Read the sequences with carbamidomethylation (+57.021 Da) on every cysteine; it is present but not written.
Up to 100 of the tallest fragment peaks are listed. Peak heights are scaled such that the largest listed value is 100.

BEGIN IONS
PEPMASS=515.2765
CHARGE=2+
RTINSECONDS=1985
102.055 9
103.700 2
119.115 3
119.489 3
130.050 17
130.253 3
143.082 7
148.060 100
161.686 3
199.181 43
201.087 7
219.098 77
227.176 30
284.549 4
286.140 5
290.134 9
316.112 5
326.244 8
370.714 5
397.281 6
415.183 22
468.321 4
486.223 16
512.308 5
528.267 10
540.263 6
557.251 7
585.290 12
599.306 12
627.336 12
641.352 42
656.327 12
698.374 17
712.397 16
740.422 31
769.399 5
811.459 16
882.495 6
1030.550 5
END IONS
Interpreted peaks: 148.060: y1 | 219.098: y2 | 199.181: a2 | 641.352: b6 | 740.422: b7 | 227.176: b2 | 415.183: internal VADE | 130.050: y1-H2O | 811.459: b8 | 102.055: E immonium | 290.134: y3 | 326.244: b3 | 143.082: internal AA | 201.087: y2-H2O | 397.281: b4 | 882.495: b9 | 316.112: internal ADE | 286.140: internal VAD | 512.308: b5
Peptide: LIVADEVAAE - almost certain, 99%
Formula: C45H76N10O17
Mass error: -0.5 ppm
Intensity explained: 74%
Organism: Ferrimicrobium acidiphilum
Observed mass: 1028.538 Da
Peptide ends: one end was not made by the enzyme
Stretches of unproven order: none

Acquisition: Sample from Ferrimicrobium acidiphilum DSM 19497. Enzyme: trypsin. The instrument in this experiment was Orbitrap Fusion; ions were fragmented by HCD.